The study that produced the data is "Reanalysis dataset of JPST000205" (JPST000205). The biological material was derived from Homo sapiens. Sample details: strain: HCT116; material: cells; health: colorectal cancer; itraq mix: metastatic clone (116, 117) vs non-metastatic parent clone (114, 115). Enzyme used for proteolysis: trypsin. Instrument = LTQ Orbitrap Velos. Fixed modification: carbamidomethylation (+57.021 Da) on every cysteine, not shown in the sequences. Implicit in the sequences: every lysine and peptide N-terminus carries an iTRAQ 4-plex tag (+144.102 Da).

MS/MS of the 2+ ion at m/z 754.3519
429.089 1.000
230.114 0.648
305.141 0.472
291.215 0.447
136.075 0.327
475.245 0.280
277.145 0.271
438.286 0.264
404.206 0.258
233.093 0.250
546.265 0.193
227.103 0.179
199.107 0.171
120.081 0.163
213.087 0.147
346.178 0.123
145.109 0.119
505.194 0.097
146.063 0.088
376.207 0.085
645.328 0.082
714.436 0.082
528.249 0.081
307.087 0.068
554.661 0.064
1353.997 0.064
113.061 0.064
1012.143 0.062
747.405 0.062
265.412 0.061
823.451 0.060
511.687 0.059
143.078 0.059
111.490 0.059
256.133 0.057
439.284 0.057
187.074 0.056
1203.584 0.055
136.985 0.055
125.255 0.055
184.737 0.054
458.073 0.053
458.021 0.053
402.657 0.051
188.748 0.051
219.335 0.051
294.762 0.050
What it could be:
1. CGDAEDVYYK	toss-up, 60%
2. other	toss-up, 40%
Peak identities:
  291.215 y1
  1203.584 y9
  305.141 b1
  277.145 a1
  136.075 imm Y
  145.109 whole tag